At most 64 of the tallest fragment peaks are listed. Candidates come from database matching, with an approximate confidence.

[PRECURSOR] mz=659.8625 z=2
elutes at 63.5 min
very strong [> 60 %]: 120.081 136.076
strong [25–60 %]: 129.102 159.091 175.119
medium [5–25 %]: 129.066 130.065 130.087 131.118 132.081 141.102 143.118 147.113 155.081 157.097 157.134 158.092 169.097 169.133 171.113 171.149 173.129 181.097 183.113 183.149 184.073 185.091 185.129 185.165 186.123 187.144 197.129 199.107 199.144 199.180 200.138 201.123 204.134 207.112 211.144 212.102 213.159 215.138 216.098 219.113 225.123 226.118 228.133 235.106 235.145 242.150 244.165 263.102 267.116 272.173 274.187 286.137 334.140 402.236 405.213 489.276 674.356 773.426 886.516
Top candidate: FDAVIVGAGGSGLR 0.99
Modified residues: none; Elemental formula: C58H95N17O18; Calculated monoisotopic mass: 1317.7041 Da; Error: +4.8 ppm; Backbone bonds with an ion: 7 of 13; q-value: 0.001; Precursor neutral mass: 1317.710 Da
Matched peaks: 120.081 Imm-F; 158.092 y1-17; 175.119 y1; 228.133 int VGA; 235.106 a2; 263.102 b2; 286.137 int DAV; 334.140 b3; 489.276 y5; 674.356 y8; 773.426 b8; 886.516 y10

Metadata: Long-term metaproteomics, resolved with metagenomes, was combined with ex situ kinetic tests to study the ecophysiology of a nitrous oxide (N2O)-emitting wastewater treatment plant community across seasons. The aim was to find the environmental and operational triggers of nitrification imbalance that lead to N2O emissions. Runs are activated sludge biomass samples collected over time. Sample conditions: organism: wastewater treatment plant microbial community; extract: total protein, tryptic peptides. Digestion: trypsin. Setup: Q Exactive Plus, HCD.